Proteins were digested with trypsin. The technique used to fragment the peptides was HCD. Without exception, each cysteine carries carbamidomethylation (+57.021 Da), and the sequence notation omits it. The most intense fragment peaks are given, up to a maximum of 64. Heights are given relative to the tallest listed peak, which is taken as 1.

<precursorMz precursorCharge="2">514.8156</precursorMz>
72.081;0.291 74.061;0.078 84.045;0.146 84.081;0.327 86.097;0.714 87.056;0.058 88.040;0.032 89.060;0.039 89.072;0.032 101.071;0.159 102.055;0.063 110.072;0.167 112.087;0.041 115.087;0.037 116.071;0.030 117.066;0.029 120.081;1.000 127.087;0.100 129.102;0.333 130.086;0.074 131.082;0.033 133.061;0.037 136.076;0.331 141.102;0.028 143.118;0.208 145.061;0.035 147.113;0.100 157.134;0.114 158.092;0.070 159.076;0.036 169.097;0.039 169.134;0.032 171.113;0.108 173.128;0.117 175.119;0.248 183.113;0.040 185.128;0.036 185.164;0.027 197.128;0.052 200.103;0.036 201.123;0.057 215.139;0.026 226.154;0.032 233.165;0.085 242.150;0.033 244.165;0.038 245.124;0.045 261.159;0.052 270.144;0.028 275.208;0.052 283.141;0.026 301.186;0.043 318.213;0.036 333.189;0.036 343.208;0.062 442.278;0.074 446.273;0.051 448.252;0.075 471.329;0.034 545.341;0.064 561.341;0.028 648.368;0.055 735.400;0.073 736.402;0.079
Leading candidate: ALQK[Carbamyl]VLSAR
Assignment confidence: doubtful
Precursor neutral mass: 1027.617 Da
Labelled peaks: 175.119: y1 +R, 333.189: y3 +SA, 446.273: y4 +L, 545.341: y5 +V, 185.128: b2 +AL, 158.092: y1-NH3, 157.134: a2, 72.081: imm. V, 84.045: imm. Q-NH3, 86.097: imm. L/I, 101.071: imm. Q, 112.087: imm. R-NH3